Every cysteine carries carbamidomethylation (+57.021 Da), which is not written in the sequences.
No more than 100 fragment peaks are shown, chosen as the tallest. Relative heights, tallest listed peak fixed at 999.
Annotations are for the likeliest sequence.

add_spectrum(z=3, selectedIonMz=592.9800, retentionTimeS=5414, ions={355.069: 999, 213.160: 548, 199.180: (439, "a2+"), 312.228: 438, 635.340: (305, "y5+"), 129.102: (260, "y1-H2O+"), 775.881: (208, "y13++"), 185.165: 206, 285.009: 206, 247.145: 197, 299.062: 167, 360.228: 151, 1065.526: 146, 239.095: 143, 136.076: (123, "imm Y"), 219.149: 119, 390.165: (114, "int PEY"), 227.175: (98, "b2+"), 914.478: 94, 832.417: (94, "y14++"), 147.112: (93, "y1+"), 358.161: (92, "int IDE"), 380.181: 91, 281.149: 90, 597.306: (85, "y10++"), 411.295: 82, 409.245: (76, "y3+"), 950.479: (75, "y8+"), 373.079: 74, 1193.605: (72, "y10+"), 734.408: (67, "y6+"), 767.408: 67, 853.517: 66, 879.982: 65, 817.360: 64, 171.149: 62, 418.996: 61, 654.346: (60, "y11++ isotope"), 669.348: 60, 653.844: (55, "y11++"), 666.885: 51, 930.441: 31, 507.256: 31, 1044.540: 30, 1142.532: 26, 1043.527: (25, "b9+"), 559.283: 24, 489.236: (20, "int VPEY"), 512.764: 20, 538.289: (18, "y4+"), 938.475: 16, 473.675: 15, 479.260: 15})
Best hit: IIDELKDTDVPEYVK
Assignment confidence: almost certain, 99%
Also possible: none in contention
Elemental formula: C80H129N17O28
Share of listed intensity explained: 35%
Source protein: Probable urocanate hydratase (Y51H4A.7, Q9NAE2)
Species: Caenorhabditis elegans

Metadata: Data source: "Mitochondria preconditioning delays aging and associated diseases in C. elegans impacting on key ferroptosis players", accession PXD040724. The sample was taken from Caenorhabditis elegans. Conditions of this sample: material: whole worms; extract: tryptic digest of worm lysate. The peptides result from digestion with trypsin. Analysis was carried out on Q Exactive.